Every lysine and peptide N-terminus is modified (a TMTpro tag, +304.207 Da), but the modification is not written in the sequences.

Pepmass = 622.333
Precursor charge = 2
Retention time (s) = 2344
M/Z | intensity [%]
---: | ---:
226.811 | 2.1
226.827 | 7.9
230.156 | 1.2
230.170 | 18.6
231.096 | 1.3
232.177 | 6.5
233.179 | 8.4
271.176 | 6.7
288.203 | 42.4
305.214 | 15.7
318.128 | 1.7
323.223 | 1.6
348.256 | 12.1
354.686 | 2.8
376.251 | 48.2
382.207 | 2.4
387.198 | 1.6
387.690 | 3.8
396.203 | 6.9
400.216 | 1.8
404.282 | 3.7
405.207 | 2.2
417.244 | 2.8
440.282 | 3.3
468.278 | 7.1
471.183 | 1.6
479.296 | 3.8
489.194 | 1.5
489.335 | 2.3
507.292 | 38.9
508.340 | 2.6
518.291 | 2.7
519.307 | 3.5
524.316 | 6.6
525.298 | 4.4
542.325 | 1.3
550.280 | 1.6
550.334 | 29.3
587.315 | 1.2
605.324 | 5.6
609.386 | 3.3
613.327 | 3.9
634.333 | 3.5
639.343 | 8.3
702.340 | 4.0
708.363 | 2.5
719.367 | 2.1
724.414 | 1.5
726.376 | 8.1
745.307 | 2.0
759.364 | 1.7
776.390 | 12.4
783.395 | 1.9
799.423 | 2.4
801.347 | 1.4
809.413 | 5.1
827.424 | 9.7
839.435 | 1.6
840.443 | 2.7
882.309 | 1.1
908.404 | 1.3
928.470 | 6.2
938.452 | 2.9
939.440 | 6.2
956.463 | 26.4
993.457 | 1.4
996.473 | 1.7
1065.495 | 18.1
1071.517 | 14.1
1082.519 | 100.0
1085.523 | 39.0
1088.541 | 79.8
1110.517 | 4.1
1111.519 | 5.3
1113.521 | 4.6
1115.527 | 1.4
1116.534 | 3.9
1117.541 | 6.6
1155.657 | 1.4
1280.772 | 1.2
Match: YGNSTELR
Estimated confidence: confident, 99%
Mods: only the fixed ones; Monoisotopic mass: 1242.6529 Da; Backbone bonds with an ion: 6 of 7; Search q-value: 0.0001; Protein's organism: Bdellovibrio bacteriovorus; Order not shown by the fragments: L7-R8
Peak identities:
271.18 → y2-NH3
288.20 → y2
305.21 → tag ion
318.13 → internal-STE
400.22 → y3-NH3
417.24 → y3
440.28 → a1
468.28 → b1
507.29 → b2-H2O
518.29 → y4
525.30 → b2
587.32 → y5-H2O
605.32 → y5
613.33 → prec-H2O++
639.34 → b3
702.34 → y6-NH3
708.36 → b4-H2O
719.37 → y6
726.38 → b4
759.36 → y7-NH3
776.39 → y7
799.42 → a5
809.41 → b5-H2O
827.42 → b5
928.47 → a6
938.45 → b6-H2O
939.44 → b6-NH3
956.46 → b6

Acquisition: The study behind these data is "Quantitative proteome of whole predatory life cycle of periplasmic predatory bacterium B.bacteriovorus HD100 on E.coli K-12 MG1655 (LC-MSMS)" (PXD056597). The sample was sourced from Bdellovibrio bacteriovorus HD100. Conditions of this sample: strain: HD100 and K-12 MG1655; material: cell pellet; genotype: wild type; medium: Ca/HEPES buffer. The protein sample was treated with trypsin for digestion. Instrument: Orbitrap Fusion Lumos.